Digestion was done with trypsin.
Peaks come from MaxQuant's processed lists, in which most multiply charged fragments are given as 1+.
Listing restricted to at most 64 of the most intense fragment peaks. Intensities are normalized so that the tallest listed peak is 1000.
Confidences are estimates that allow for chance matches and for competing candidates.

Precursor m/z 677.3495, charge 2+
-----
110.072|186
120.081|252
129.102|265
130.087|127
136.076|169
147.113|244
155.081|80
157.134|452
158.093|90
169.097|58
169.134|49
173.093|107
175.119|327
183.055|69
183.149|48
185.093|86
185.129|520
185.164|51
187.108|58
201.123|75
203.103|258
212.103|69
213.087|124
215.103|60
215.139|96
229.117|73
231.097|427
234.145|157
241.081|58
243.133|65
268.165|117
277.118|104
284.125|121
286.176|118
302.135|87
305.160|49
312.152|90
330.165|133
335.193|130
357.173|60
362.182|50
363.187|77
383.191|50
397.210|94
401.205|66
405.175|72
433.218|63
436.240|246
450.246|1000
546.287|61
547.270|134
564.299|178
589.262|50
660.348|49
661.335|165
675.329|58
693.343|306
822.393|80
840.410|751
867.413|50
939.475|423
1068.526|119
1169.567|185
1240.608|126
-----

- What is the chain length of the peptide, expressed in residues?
  It has 12 residues.

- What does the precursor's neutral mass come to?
  It is 1352.684 Da, since (m/z − 1.00728) × 2 gives that value.

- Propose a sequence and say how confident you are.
  IATEVFEQTTSK
Posterior probability: 0.99

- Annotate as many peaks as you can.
  840.410 y7; 185.129 b2; 157.134 a2; 231.097 int(TE); 939.475 y8; 693.343 y6; 129.102 y1-H2O; 203.103 int(TT); 120.081 imm. F; 436.240 y4; 147.113 y1; 1169.567 y10; 564.299 y5; 234.145 y2; 547.270 y5-NH3; 330.165 int(TEV); 335.193 y3; 130.087 y1-NH3; 1240.608 y11; 213.087 int(TE-H2O); 284.125 int(ATE-H2O); 1068.526 y9; 286.176 b3; 268.165 b3-H2O; 173.093 int(AT); 277.118 int(FE); 397.210 b4-H2O; 302.135 int(ATE); 185.093 int(TT-H2O); 155.081 int(AT-H2O); 822.393 y7-H2O; 201.123 int(EV-CO); 229.117 int(EV); 405.175 int(FEQ); 401.205 int(ATEV); 546.287 y5-H2O; 675.329 y6-H2O

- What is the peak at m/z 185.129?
  It is b2 at m/z 185.129: the first 2 residues (IA), charge 1+.

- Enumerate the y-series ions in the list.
  y1, y2, y3, y4, y5, y6, y7, y8, y9, y10 and y11.